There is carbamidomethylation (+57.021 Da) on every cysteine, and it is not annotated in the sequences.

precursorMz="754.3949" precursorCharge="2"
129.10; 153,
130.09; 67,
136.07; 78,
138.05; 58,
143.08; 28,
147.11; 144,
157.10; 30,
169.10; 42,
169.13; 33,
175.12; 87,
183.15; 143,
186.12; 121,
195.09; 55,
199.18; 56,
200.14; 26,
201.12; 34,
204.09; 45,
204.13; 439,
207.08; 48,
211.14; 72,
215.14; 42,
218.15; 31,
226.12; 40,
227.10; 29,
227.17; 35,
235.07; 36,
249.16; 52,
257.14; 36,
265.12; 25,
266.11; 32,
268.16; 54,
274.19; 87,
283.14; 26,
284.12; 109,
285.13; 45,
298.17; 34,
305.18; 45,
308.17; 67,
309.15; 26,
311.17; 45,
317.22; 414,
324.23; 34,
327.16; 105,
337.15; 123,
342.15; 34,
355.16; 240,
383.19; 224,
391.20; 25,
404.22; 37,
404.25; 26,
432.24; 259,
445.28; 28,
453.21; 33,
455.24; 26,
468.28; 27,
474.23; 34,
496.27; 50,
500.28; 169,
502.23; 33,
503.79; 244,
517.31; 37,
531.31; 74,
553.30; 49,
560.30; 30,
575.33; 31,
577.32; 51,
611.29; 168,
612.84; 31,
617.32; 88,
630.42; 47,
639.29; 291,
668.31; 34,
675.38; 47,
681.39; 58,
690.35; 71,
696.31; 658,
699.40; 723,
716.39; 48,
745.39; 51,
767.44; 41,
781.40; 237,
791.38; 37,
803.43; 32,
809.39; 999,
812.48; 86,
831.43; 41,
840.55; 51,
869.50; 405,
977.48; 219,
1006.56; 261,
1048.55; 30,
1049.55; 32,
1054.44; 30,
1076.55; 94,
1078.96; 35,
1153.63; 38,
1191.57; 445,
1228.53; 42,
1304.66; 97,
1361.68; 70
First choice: (pyro)-QATAFHGIPAVDLGK [99%]
Mods: cyclisation to pyroglutamate on the N-terminus
Elemental formula: C69H106N18O20
Matched intensity: 80%
Bond coverage: 11 of 14
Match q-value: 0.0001
Measured neutral mass: 1506.775 Da
Explained peaks: y1-H2O at 129.10; y1-NH3 at 130.09; y1 at 147.11; PA internal at 169.10; IP-CO internal at 183.15; y2-H2O at 186.12; HG internal at 195.09; y2 at 204.13; IP internal at 211.14; FH-CO internal at 257.14; b3-H2O at 266.11; GIP internal at 268.16; b3 at 284.12; FH internal at 285.13; HGI internal at 308.17; y3 at 317.22; a4 at 327.16; b4-H2O at 337.15; FHG internal at 342.15; b4 at 355.16; PAVD internal at 383.19; y4 at 432.24; FHGI internal at 455.24; a5 at 474.23; PAVDL internal at 496.27; b5 at 502.23; y10 2+ at 503.79; y5 at 531.31; PAVDLG internal at 553.30; y11 2+ at 577.32; a6 at 611.29; y12 2+ at 612.84; b6 at 639.29; a7 at 668.31; y7-H2O at 681.39; b7 at 696.31; y7 at 699.40; prec-H2O 2+ at 745.39; a8 at 781.40; b8-H2O at 791.38; b8 at 809.39; y8 at 812.48; y9 at 869.50; b10 at 977.48; y10 at 1006.56; a11 at 1048.55; a11 isotope at 1049.55; b11 at 1076.55; y11 at 1153.63; b12 at 1191.57; b13 at 1304.66; b14 at 1361.68

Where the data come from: The protease used was trypsin. The fragmentation method was HCD, and the measurements were made on Orbitrap Fusion Lumos.